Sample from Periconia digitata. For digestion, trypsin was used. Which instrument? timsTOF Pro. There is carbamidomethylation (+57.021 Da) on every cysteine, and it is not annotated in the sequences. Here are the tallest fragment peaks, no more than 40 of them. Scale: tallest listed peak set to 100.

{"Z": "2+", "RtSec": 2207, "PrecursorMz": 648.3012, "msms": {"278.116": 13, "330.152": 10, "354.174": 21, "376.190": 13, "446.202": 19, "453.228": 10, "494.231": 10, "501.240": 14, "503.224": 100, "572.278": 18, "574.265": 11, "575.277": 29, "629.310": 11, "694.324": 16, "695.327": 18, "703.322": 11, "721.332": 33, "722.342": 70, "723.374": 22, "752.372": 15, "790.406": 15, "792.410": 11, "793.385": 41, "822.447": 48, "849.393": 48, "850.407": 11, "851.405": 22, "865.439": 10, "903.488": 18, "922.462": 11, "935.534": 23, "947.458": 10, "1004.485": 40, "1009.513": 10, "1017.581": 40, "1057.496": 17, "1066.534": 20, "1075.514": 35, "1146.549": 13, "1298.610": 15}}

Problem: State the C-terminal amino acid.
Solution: Methionine, M.

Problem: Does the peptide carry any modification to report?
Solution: No reportable modification.

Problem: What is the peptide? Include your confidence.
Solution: AFEVQFAGPGAAM (confident)

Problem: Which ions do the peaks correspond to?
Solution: 446.202: y5, 503.224: y6, 574.265: y7, 575.277: b5, 721.332: y8, 722.342: b6, 793.385: b7, 849.393: y9, 850.407: b8, 947.458: b9, 1004.485: b10, 1057.496: b11-H2O, 1075.514: b11, 1146.549: b12

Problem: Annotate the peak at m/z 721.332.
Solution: mz=721.332; ion=y8; description=the last 8 residues (FAGPGAAM), charge 1+

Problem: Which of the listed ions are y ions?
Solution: y5, y6, y7, y8 and y9.

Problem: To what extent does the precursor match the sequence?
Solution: By calculation the m/z is 648.3081, which means an error of -10.6 ppm.

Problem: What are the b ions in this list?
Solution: b5, b6, b7, b8, b9, b10, b11 and b12.